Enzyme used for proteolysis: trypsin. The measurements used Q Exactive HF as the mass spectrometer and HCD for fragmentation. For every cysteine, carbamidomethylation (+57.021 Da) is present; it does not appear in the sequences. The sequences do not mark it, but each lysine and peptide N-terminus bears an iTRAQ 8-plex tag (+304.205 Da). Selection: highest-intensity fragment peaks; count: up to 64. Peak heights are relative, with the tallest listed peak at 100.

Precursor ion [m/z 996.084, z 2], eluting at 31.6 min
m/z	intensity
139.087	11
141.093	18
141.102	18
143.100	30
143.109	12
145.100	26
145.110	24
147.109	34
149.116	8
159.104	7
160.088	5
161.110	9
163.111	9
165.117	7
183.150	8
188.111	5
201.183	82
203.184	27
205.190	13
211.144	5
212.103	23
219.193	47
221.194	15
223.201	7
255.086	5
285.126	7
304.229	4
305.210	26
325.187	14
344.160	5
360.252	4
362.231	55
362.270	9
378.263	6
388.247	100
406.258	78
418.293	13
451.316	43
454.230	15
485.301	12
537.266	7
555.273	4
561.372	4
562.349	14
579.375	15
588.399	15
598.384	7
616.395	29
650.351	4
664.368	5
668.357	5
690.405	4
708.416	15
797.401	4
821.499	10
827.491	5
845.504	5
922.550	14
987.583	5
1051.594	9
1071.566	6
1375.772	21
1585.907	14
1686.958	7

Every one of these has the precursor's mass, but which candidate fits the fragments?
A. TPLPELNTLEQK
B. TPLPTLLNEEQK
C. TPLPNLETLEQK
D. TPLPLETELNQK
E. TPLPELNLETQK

C, namely TPLPNLETLEQK. Matches among the b and y ions: 9 for A, 7 for B, 11 for C, 6 for D and 7 for E.

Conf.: near certain
Ions assigned:
intact tag	305.210
internal-LPN	325.187
a1	378.263
b1	406.258
y1	451.316
internal-PNLE	454.230
b2-18	485.301
internal-PNLET	555.273
y2-17	562.349
y2	579.375
a3	588.399
b3-18	598.384
b3	616.395
internal-PLPNLE	664.368
internal-PNLETL	668.357
y3-18	690.405
y3	708.416
y4	821.499
b5	827.491
y5	922.550
y6	1051.594
y9	1375.772
y11	1585.907